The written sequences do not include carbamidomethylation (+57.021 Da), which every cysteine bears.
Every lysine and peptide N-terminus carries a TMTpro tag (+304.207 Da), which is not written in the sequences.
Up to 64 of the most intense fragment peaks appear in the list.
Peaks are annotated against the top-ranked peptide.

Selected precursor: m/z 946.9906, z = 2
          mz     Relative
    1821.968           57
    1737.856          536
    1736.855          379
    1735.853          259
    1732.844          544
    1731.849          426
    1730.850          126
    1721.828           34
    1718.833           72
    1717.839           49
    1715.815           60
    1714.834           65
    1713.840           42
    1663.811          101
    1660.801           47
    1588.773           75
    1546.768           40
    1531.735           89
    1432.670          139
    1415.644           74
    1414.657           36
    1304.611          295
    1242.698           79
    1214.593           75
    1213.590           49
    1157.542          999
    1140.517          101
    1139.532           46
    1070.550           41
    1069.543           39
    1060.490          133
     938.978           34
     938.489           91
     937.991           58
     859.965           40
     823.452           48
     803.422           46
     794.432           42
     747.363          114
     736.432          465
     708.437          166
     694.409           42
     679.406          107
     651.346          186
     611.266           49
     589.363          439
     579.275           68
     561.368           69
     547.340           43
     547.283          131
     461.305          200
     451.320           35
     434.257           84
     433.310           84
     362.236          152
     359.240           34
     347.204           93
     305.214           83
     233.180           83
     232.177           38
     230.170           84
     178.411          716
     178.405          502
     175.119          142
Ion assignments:
| m/z | ion |
|---|---|
| 175.119 | y1 |
| 305.214 | whole tag |
| 347.204 | y3 |
| 362.236 | b1 |
| 433.310 | a2 |
| 461.305 | b2 |
| 547.283 | y5 |
| 561.368 | a3 |
| 579.275 | y11^2 |
| 589.363 | b3 |
| 611.266 | PPSEAE internal |
| 708.437 | a4 |
| 736.432 | b4 |
| 747.363 | y7 |
| 937.991 | prec-H2O^2 |
| 938.489 | prec-H2O^2 M+1 |
| 1060.490 | y10 |
| 1139.532 | y11-H2O |
| 1140.517 | y11-NH3 |
| 1157.542 | y11 |
| 1304.611 | y12 |
| 1414.657 | y13-H2O |
| 1415.644 | y13-NH3 |
| 1432.670 | y13 |
| 1531.735 | y14 |
| 1546.768 | b12 |
Candidates, best first:
  GVQFPPSEAEAETAR - 99%
Modifications: only the fixed ones | Precursor error: +3.5 ppm | Bonds covered: 9 of 14 | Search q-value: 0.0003 | Order not fixed by the main ion series: P6-E8, A9-E10, A11-E12, T13-A14

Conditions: Species: Homo sapiens. Conditions of this sample: strain: HCT116; material: cell lysate; extract: soluble fraction after 48-58 °C heat gradient; multiplexed treatments: water control, O-acetyl-ADP-ribose, ADP-ribose, nicotinamide, NAD, AMP (1 mM each). Peptides were generated by digestion with trypsin. Data were collected with HCD fragmentation on Orbitrap Fusion Lumos.